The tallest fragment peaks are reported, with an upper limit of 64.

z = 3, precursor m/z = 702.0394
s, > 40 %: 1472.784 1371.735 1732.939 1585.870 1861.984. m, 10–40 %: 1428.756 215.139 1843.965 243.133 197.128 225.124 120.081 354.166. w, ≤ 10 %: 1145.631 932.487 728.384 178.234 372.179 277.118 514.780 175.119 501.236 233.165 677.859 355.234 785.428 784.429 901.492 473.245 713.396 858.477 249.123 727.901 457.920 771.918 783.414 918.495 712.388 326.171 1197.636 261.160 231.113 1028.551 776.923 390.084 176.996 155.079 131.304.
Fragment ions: 1472.784: y13+; 1371.735: y12+; 1732.939: y15+; 1585.870: y14+; 1861.984: y16+; 215.139: a2+; 1843.965: y16-H2O+; 243.133: b2+; 225.124: b2-H2O+; 120.081: F immonium; 354.166: b3-H2O+; 1145.631: y10+; 728.384: y13-NH3++; 372.179: b3+; 277.118: int EF; 175.119: y1+; 501.236: b4-H2O+; 233.165: int FI-CO; 677.859: y12-NH3++; 784.429: y14-H2O++; 901.492: y8-NH3+; 249.123: int EF-CO; 261.160: int FI
Best match: ELEFITPENITTTGNLRR - 90%
Formula: C91H150N26O31
Calculated monoisotopic mass: 2103.0960 Da
Precursor mass error: +0.2 ppm
Intensity explained: 84%
Bond coverage: 7 of 17
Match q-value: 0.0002
Residues whose order the peaks leave open: E1-L2, P7-E8, N9-R17

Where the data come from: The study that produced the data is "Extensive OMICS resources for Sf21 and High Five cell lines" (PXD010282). The study's record names Spodoptera frugiperda and Trichoplusia ni. Recorded for this sample: strain: High Five; material: cells; extract: tryptic peptides, high pH reversed-phase prefractionated; method: MaxQuant Andromeda peak list, HCD FTMS. Digested with trypsin. Where isotope peaks gave a fragment's charge, it was converted to its singly charged m/z.